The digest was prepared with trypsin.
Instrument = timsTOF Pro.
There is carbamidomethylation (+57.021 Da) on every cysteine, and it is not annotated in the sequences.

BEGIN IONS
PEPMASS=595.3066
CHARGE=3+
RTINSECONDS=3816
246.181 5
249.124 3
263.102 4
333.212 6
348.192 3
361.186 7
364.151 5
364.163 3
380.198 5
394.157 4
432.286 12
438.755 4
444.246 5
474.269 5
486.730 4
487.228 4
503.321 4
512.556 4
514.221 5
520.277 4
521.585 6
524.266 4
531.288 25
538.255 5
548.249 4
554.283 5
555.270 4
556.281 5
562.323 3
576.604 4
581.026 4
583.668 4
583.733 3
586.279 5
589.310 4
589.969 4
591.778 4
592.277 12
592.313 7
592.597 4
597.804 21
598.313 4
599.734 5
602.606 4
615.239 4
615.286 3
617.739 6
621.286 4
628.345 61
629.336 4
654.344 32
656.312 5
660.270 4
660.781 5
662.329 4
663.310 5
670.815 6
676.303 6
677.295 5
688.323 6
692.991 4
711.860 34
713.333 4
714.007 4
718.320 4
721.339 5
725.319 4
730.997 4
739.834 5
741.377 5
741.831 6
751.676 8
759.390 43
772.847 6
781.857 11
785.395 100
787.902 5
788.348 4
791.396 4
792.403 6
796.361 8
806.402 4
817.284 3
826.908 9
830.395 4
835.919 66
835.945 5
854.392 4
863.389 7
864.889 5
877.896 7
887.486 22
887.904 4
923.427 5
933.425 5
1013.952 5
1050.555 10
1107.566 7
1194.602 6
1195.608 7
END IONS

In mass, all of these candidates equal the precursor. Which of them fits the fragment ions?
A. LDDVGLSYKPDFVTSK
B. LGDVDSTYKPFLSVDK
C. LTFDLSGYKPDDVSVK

C fits best. Matched b and y ions: 1 for A, 2 for B and 17 for C.

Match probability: 0.99
Fragment ions:
ion	m/z
y2	246.181
y3	333.212
y4	432.286
y6	662.329
y7	759.390
y7++	380.198
y8	887.486
y8++	444.246
y9	1050.555
y10	1107.566
y10++	554.283
y11	1194.602
y11++	597.804
y12++	654.344
y13++	711.860
y14++	785.395
y15++	835.919
y7-H2O	741.377
y15-H2O++	826.908
p-H2O+++	589.310
internal TF	249.124
internal FD	263.102
internal TFD	364.151
y11 isotope	1195.608